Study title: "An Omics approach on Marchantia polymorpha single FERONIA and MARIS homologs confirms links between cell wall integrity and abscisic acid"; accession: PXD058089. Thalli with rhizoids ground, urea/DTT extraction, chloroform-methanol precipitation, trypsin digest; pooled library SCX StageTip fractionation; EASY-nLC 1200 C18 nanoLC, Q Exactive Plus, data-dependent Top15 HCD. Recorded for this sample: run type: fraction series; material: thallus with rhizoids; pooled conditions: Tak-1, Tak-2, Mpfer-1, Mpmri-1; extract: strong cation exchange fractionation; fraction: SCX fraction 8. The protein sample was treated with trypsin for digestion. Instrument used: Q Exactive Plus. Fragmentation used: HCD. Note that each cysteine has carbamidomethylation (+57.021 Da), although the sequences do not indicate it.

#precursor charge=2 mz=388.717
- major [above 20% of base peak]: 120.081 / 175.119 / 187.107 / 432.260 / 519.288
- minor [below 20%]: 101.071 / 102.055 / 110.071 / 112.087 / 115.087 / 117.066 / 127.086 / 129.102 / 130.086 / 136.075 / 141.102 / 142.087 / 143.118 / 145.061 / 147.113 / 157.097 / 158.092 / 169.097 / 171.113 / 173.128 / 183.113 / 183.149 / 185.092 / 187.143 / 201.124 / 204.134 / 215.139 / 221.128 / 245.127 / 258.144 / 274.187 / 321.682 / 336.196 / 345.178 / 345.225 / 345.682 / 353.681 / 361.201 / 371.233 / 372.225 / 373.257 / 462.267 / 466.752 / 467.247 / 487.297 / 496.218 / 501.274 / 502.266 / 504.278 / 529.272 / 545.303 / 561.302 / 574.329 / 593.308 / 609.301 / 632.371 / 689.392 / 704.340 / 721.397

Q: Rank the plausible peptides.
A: SGLSSGLR
Chance of being right: 0.99
Close rivals: -

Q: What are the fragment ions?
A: [(112.09, "imm R-NH3"), (117.07, "a2"), (143.12, "int(GL-CO)"), (145.06, "b2"), (158.09, "y1-NH3"), (171.11, "int(GL)"), (173.13, "int(LS-CO)"), (175.12, "y1"), (183.11, "int(LS-H2O)"), (201.12, "int(LS)"), (258.14, "b3"), (336.20, "y7-H2O++"), (345.18, "b4"), (345.23, "y3"), (432.26, "y4"), (501.27, "y5-H2O"), (502.27, "y5-NH3"), (519.29, "y5"), (632.37, "y6"), (689.39, "y7")]

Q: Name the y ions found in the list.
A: y1, y3, y4, y5, y6 and y7.

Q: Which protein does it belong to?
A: CCR4-NOT transcription complex subunit 1-like (AXG93_4421s1330, A0A176WFJ4), residues 998 to 1005.